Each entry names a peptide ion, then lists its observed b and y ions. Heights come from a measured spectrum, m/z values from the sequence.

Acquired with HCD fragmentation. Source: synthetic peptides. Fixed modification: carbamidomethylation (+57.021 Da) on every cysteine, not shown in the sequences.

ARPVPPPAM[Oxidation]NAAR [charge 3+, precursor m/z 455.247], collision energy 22
'175.119','0.8' = y1
'212.637','0.9' = b4++
'228.146','1.2' = b2
'246.156','2.0' = y2
'261.163','100.0' = b5++
'289.639','3.3' = y5++
'309.690','30.7' = b6++
'317.193','2.5' = y3
'325.198','0.8' = b3
'358.216','13.3' = b7++
'373.684','4.4' = y7++
'393.735','9.4' = b8++
'422.211','9.3' = y8++
'424.267','67.1' = b4
'431.236','11.3' = y4
'467.252','5.0' = b9++
'470.737','20.3' = y9++
'521.319','9.1' = b5
'524.274','1.5' = b10++
'559.792','2.0' = b11++
'578.271','19.6' = y5
'595.311','0.3' = b12++
'618.372','1.6' = b6
'649.309','18.1' = y6
'746.361','64.3' = y7
'786.462','4.7' = b8
'843.414','16.0' = y8
'933.497','0.2' = b9

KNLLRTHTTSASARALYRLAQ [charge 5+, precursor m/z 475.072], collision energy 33
'147.076','100.0' = y1
'218.114','6.8' = y2
'288.512','3.4' = b7+++
'322.194','4.8' = b8+++
'417.745','5.6' = y7++
'432.264','20.3' = b7++
'482.788','2.8' = b8++
'495.796','2.7' = y8++
'531.314','14.1' = y9++
'533.312','6.4' = b9++
'549.297','3.7' = y15+++
'574.830','66.3' = y10++
'610.349','55.7' = y11++
'612.346','7.9' = b11++
'650.362','5.2' = y5
'653.865','98.9' = y12++
'672.708','7.7' = y18+++
'704.389','31.6' = y13++
'754.913','4.5' = y14++
'834.483','5.0' = y7

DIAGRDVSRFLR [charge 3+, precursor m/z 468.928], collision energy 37
'175.119','48.0' = y1
'229.118','21.3' = b2
'288.203','8.5' = y2
'296.190','2.0' = y4++
'300.155','1.8' = b3
'339.706','5.8' = y5++
'357.177','1.5' = b4
'389.240','100.0' = y6++
'435.271','17.4' = y3
'446.754','12.0' = y7++
'485.757','13.4' = b9++
'513.278','12.7' = b5
'553.315','3.5' = y9++
'588.833','11.6' = y10++
'615.833','2.7' = b11++
'628.305','33.6' = b6
'678.405','2.4' = y5

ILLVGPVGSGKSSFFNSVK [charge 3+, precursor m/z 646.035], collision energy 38
'147.113','17.3' = y1
'227.175','100.0' = b2
'246.181','8.1' = y2
'333.213','8.0' = y3
'340.259','13.0' = b3
'447.256','9.6' = y4
'594.325','11.3' = y5
'622.817','15.5' = y12++
'672.351','5.1' = y13++
'720.878','14.3' = y14++
'741.393','8.1' = y6
'749.388','28.8' = y15++
'798.923','4.5' = y16++
'828.425','10.0' = y7
'915.457','23.0' = y8
'1043.552','4.8' = y9
'1100.573','15.9' = y10
'1187.605','10.0' = y11
'1244.627','33.3' = y12
'1343.695','5.9' = y13
'1440.748','3.5' = y14
'1497.770','4.7' = y15

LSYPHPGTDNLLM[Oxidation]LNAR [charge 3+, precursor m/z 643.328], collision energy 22
'175.119','2.5' = y1
'201.123','19.6' = b2
'237.145','0.6' = y4++
'246.156','3.1' = y2
'310.663','10.2' = y5++
'360.199','13.6' = y3
'364.187','2.4' = b3
'367.205','28.6' = y6++
'423.747','7.1' = y7++
'473.283','31.9' = y4
'480.768','3.0' = y8++
'484.727','2.1' = b9++
'541.749','12.2' = b10++
'598.291','53.9' = b11++
'598.298','53.9' = b5
'617.316','1.0' = y11++
'620.318','100.0' = y5
'654.833','28.0' = b12++
'665.843','26.4' = y12++
'728.350','17.6' = b13++
'733.403','50.6' = y6
'752.373','0.6' = b7
'782.899','42.9' = y14++
'784.893','3.6' = b14++
'841.914','1.5' = b15++
'846.487','3.4' = y7
'853.420','0.7' = b8
'864.430','41.8' = y15++
'877.433','1.6' = b16++
'907.946','37.2' = y16++
'960.530','1.2' = y8
'968.447','2.4' = b9
'1082.490','11.8' = b10
'1195.574','16.7' = b11
'1308.658','2.3' = b12
'1330.678','1.8' = y12

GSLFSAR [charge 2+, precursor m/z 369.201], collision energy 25
'145.061','7.4' = b2
'175.119','5.9' = y1
'240.632','1.8' = y4++
'246.156','3.4' = y2
'258.145','3.6' = b3
'297.174','5.9' = y5++
'333.188','46.0' = y3
'405.213','0.2' = b4
'480.257','100.0' = y4
'593.341','24.6' = y5

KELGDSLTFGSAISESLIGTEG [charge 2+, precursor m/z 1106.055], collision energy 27
'205.082','34.3' = y2
'306.130','29.3' = y3
'363.151','41.4' = y4
'371.229','23.2' = b3
'476.235','80.9' = y5
'543.277','32.5' = b5
'589.319','23.4' = y6
'603.804','18.9' = b12++
'630.309','13.1' = b6
'660.346','38.4' = b13++
'676.351','14.2' = y7
'703.862','21.7' = b14++
'743.393','62.3' = b7
'768.383','19.9' = b15++
'811.899','97.5' = b16++
'844.441','65.7' = b8
'868.441','52.0' = b17++
'892.426','30.4' = y9
'924.983','44.6' = b18++
'953.494','16.1' = b19++
'991.509','63.7' = b9
'1004.018','19.1' = b20++
'1005.510','17.2' = y10
'1048.531','16.5' = b10
'1068.539','11.7' = b21++
'1135.563','25.0' = b11
'1206.600','51.6' = b12
'1319.684','100.0' = b13

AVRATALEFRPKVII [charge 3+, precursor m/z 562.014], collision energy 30
'132.102','17.5' = y1
'171.113','1.5' = b2
'245.186','25.3' = y2
'342.214','3.5' = b7++
'406.735','1.8' = b8++
'436.789','11.3' = y7++
'499.299','2.0' = b5
'558.320','12.6' = b10++
'570.336','15.5' = b6
'670.893','46.9' = b12++
'683.420','8.8' = b7
'720.428','100.0' = b13++
'776.970','28.6' = b14++
'812.462','15.8' = b8

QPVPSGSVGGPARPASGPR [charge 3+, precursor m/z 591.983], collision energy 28
'175.119','3.1' = y1
'226.119','7.8' = b2
'325.187','13.1' = b3
'454.757','1.6' = y9++
'483.267','4.9' = y10++
'511.778','16.0' = y11++
'561.312','7.7' = y12++
'604.828','7.6' = y13++
'633.339','27.6' = y14++
'676.855','25.1' = y15++
'723.378','3.0' = b16++
'725.381','100.0' = y16++
'752.394','2.8' = b8
'774.916','17.7' = y17++
'823.442','2.3' = y18++

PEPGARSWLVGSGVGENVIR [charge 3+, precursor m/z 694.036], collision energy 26
'175.119','2.9' = y1
'227.103','43.7' = b2
'288.203','1.4' = y2
'393.727','1.3' = y7++
'422.238','0.9' = y8++
'441.217','0.9' = b8++
'494.265','2.6' = y10++
'497.759','6.3' = b9++
'501.314','2.2' = y4
'543.799','2.5' = y11++
'547.293','7.2' = b10++
'575.804','2.4' = b11++
'608.315','0.7' = b6
'630.357','2.1' = y5
'647.831','4.3' = b13++
'687.378','21.4' = y6
'695.347','9.8' = b7
'697.365','3.3' = b14++
'786.447','3.8' = y7
'843.468','6.2' = y8
'878.976','2.7' = y17++
'881.426','1.4' = b8
'927.503','100.0' = y18++
'987.522','13.6' = y10
'992.024','4.2' = y19++
'994.510','3.8' = b9
'1086.590','3.2' = y11
'1093.579','2.0' = b10
'1150.600','1.4' = b11

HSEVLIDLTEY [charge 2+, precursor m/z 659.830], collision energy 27
'182.081','44.5' = y1
'225.098','4.6' = b2
'283.650','0.9' = b5++
'311.124','17.5' = y2
'340.192','10.4' = b6++
'354.141','5.4' = b3
'397.706','14.5' = b7++
'412.171','15.9' = y3
'453.209','21.1' = b4
'454.248','10.1' = b8++
'504.772','25.0' = b9++
'525.255','2.4' = y4
'566.293','54.8' = b5
'569.293','1.7' = b10++
'640.282','2.6' = y5
'679.377','81.8' = b6
'794.404','100.0' = b7
'907.488','49.6' = b8
'965.519','1.6' = y8
'1008.536','35.6' = b9
'1137.579','18.4' = b10